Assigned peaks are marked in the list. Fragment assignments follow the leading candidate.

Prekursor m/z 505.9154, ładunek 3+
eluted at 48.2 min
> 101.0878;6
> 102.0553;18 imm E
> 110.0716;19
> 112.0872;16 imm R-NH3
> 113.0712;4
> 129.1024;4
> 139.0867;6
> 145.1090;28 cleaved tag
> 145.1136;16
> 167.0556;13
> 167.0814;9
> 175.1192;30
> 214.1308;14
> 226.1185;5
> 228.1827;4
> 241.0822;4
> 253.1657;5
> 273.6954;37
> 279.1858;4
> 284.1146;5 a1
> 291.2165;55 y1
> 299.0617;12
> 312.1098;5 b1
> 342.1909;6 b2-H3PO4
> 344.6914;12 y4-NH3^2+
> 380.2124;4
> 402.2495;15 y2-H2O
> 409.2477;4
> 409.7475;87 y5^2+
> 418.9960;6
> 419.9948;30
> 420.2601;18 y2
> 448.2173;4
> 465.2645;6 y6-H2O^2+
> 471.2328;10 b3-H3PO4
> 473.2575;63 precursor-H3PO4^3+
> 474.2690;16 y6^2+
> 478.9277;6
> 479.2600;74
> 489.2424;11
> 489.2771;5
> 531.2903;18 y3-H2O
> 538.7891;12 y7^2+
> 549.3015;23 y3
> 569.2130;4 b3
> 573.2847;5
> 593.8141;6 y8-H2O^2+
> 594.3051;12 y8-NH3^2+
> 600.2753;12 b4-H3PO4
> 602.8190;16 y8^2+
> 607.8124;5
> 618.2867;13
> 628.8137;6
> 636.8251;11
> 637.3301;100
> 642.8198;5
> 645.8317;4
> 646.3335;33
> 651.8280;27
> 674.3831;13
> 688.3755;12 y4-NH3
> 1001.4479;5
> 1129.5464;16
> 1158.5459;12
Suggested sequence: (+144.10)-S(+79.97)QEELREEK(+144.10)
Estimated confidence: 99%
Other candidates: nothing close
Molecular formula: C54[13C]6H103N16[15N]2O25P
Error: +1.5 ppm
Cleavages seen: 7 of 8
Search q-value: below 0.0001
Measured neutral mass: 1514.724 Da

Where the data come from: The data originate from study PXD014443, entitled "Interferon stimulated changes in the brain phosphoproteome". The sample material stems from Mus musculus. Proteolysis was carried out with trypsin. MS instrument: Q Exactive.